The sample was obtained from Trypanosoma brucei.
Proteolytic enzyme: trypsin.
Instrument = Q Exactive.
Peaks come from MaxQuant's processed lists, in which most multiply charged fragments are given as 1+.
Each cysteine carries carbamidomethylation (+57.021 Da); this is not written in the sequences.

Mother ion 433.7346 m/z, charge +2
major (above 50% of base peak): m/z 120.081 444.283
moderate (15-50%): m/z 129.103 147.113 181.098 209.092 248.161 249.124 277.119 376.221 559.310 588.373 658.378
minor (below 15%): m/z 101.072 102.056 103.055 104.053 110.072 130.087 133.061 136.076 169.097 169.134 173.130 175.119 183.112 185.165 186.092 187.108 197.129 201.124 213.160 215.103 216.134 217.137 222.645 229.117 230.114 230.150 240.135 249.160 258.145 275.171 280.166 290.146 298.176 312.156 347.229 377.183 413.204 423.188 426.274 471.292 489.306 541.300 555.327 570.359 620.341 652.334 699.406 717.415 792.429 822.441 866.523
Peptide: [Gln->pyro-Glu]-QPVDPVTK (prob. 99%)
Elemental formula: C39H63N9O13; Calculated mass: 865.4545 Da; Precursor mass error: +0.1 ppm; Share of listed intensity explained: 44%; Backbone bonds with an ion: 6 of 7; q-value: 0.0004; Protein match: Golgi/lysosome glycoprotein 1 (Tb08.26N11.310, Q581Z5); Protein positions: 410-417; Species: Trypanosoma brucei; Residues the ladder does not order: Q1-P2
Fragment matches: 147.113 y1 +K | 248.161 y2 +T | 347.229 y3 +V | 444.283 y4 +P | 222.645 y4++ | 559.310 y5 +D | 658.378 y6 +V | 209.092 b2 +[Gln->pyro-Glu]-QP | 423.188 b4 +VD | 129.103 y1-H2O | 130.087 y1-NH3 | 230.150 y2-H2O | 426.274 y4-H2O | 541.300 y5-H2O | 181.098 a2 | 280.166 a3 | 298.176 int. PVT | 312.156 int. PVD | 413.204 int. DPVT | 101.072 immonium Q